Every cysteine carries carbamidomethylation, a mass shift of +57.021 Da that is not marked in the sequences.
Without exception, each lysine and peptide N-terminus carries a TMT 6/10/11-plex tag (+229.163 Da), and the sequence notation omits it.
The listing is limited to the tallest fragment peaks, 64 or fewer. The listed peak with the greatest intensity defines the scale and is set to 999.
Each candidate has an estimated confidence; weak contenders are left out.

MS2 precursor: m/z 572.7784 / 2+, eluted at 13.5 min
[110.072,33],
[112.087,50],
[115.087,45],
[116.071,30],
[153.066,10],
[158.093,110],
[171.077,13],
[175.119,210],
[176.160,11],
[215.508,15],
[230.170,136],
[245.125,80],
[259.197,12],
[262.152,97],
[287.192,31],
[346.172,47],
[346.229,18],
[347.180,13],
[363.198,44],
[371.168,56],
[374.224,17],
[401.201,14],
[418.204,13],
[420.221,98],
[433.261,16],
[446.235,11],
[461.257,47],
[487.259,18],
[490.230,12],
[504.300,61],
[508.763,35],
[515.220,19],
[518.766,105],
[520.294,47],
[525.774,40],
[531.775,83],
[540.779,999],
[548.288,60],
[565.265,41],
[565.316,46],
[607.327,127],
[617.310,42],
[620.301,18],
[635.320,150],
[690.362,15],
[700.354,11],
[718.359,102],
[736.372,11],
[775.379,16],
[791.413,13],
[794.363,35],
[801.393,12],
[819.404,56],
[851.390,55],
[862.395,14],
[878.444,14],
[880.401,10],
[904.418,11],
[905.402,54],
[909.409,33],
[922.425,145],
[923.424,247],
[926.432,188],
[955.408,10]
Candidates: {"GSSSSM[Oxidation]TSR": "99%"}
Elemental formula: C40[13C]4H78N13[15N]O19S
Monoisotopic mass: 1143.5393 Da
Backbone bonds with an ion: 8 of 8
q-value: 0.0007
Protein match: Desmin (Des, P31001)
Species: Mus musculus
Order not shown by the fragments: none
Peak identities:
[110.072,33] ?,
[112.087,50] imm(R-17),
[115.087,45] ?,
[116.071,30] ?,
[153.066,10] ?,
[158.093,110] y1-17,
[171.077,13] ?,
[175.119,210] y1,
[176.160,11] ?,
[215.508,15] ?,
[230.170,136] intact tag,
[245.125,80] y2-17,
[259.197,12] a1,
[262.152,97] y2,
[287.192,31] b1,
[346.172,47] y3-17,
[346.229,18] a2,
[347.180,13] ?,
[363.198,44] y3,
[371.168,56] ?,
[374.224,17] b2,
[401.201,14] ?,
[418.204,13] ?,
[420.221,98] ?,
[433.261,16] a3,
[446.235,11] y4-64,
[461.257,47] b3,
[487.259,18] ?,
[490.230,12] ?,
[504.300,61] ?,
[508.763,35] ?,
[515.220,19] ?,
[518.766,105] ?,
[520.294,47] a4,
[525.774,40] ?,
[531.775,83] ?,
[540.779,999] precursor-64^2+,
[548.288,60] b4,
[565.265,41] ?,
[565.316,46] ?,
[607.327,127] a5,
[617.310,42] b5-18,
[620.301,18] y6-64,
[635.320,150] b5,
[690.362,15] ?,
[700.354,11] ?,
[718.359,102] b6-64,
[736.372,11] ?,
[775.379,16] ?,
[791.413,13] ?,
[794.363,35] y8-64,
[801.393,12] ?,
[819.404,56] b7-64,
[851.390,55] ?,
[862.395,14] ?,
[878.444,14] ?,
[880.401,10] ?,
[904.418,11] ?,
[905.402,54] ?,
[909.409,33] ?,
[922.425,145] ?,
[923.424,247] ?,
[926.432,188] ?,
[955.408,10] ?

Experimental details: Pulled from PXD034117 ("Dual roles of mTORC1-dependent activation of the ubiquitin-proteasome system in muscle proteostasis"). Sampled organism(s): Mus musculus. Experimental condition: material: skeletal muscle. The proteins underwent trypsin digestion. MS used: Q Exactive HF.